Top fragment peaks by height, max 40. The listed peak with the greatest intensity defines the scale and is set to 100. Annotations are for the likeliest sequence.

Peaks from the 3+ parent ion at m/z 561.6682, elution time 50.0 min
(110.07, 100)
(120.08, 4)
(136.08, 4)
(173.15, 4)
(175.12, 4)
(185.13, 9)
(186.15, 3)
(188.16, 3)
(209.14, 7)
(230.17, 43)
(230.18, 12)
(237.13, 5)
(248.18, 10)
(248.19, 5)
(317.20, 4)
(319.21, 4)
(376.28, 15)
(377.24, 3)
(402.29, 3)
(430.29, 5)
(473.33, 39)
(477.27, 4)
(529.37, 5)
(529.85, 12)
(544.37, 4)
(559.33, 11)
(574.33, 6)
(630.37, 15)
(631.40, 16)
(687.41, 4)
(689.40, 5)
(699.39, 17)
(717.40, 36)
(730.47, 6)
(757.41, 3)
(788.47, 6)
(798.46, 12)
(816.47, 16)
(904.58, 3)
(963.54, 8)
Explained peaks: 376.28: y1 +K[TMT6plex]; 473.33: y2 +P; 544.37: y3 +A; 631.40: y4 +S; 730.47: y5 +V; 317.20: b1 +[TMT6plex]-S; 430.29: b2 +I; 559.33: b3 +E; 630.37: b4 +A; 717.40: b5 +S; 816.47: b6 +V; 477.27: b7++ +H; 699.39: b5-H2O; 798.46: b6-H2O; 402.29: a2; 689.40: a5; 788.47: a6; 209.14: int VH-CO; 237.13: int VH; 110.07: imm. H; 230.17: tag ion
Match: [TMT6plex]-SIEASVHVSAPK[TMT6plex] [99%]
Chemical formula: C69[13C]8H129N17[15N]2O22
Monoisotopic mass: 1681.9769 Da
Intensity explained: 78%
From protein: Protein AHNAK2 (AHNAK2, Q8IVF2)
Species: Homo sapiens
Measured neutral mass: 1681.983 Da

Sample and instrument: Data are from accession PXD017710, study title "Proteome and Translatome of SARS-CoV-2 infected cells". The biological source of the sample is Homo sapiens. Sample details: run type: fraction series; material: cells; fraction: 8. Digested with trypsin. Acquisition: HCD on Q Exactive HF.